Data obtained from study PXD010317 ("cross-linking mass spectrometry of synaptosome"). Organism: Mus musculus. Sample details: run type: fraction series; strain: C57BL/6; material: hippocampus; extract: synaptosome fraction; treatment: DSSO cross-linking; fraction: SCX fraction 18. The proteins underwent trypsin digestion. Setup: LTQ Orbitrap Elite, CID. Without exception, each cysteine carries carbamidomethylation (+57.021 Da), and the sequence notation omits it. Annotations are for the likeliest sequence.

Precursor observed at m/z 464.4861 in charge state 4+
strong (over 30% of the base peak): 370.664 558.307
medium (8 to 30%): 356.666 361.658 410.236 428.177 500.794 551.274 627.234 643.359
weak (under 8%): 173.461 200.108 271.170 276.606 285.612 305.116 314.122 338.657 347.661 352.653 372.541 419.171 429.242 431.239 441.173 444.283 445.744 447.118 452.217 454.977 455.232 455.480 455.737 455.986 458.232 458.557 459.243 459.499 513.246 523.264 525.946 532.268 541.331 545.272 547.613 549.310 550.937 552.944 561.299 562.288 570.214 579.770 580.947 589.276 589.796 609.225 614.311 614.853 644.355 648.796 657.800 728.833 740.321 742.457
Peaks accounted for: 271.170 (y5 2+), 276.606 (b5-H2O 2+), 285.612 (b5 2+), 305.116 (b6-H2O 2+), 314.122 (b6 2+), 361.658 (b7-H2O 2+), 370.664 (b7 2+), 372.541 (y10 3+), 410.236 (y11 3+), 419.171 (b8-H2O 2+), 428.177 (b8 2+), 429.242 (y12 3+), 441.173 (b4), 444.283 (y4), 500.794 (y9 2+), 541.331 (y5), 558.307 (y10 2+), 570.214 (b5), 609.225 (b6-H2O), 614.853 (y11 2+), 627.234 (b6), 643.359 (y12 2+), 648.796 (b12-H2O 2+), 657.800 (b12 2+), 740.321 (b7)
Best candidate: SHSEEGLDFKPSPPLSK
How sure: 90%
PTMs: none
Precursor mass error: -0.3 ppm
Backbone bonds with an ion: 7 of 16
Source protein: Calmin (Clmn, Q8C5W0)
Residues: 713-729
Protein's organism: Mus musculus
Residues whose order the peaks leave open: S1-E4, F9-S12, P14-K17